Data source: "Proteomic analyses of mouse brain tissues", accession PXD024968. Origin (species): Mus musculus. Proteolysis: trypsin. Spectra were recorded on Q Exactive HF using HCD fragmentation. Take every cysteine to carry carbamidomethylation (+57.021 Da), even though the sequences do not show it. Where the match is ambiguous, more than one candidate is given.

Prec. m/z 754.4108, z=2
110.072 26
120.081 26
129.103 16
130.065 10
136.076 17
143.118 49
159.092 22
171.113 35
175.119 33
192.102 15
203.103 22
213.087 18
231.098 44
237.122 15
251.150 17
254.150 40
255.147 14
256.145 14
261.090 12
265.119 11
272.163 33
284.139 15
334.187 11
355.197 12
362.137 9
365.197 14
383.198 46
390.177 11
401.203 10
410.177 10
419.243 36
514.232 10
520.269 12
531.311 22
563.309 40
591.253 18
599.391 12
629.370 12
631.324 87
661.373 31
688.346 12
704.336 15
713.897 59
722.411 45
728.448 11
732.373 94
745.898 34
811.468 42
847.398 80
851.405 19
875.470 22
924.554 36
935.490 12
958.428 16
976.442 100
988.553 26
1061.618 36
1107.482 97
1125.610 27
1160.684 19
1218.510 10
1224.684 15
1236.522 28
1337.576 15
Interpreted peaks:
- 175.12: y1
- 599.39: y5
- 875.47: y7
- 988.55: y8
- 1125.61: y9
- 563.31: y9++
- 1224.68: y10
- 661.37: y11++
- 284.14: b2
- 520.27: b4
- 255.15: y2-NH3
- 811.47: y7-CH4SO
- 924.55: y8-CH4SO
- 1061.62: y9-CH4SO
- 531.31: y9-CH4SO++
- 1160.68: y10-CH4SO
- 629.37: y11-CH4SO++
- 365.20: b3-H2O
- 256.15: a2
- 722.41: parent-CH4SO++
- 745.90: parent-NH3++
- 334.19: internal PVH
- 110.07: imm(H)
- 159.09: imm(W)
Matches:
- WPVHLM(ox)ETLLPR | firm
Molecular formula: C70H110N18O17S
Calculated mass: 1506.8017 Da
Mass error: +3.5 ppm
Bonds covered: 7 of 11
Protein's organism: Mus musculus
Measured neutral mass: 1506.807 Da
Residues the ladder does not order: M6-E7, T8-P11
Further peaks fit a co-eluting peptide: YTPSGQSGAAASESLFISNHAY (3+, m/z 753.35): b2 265.12, y3 390.18, y5 591.25, y6 704.34, y7 851.41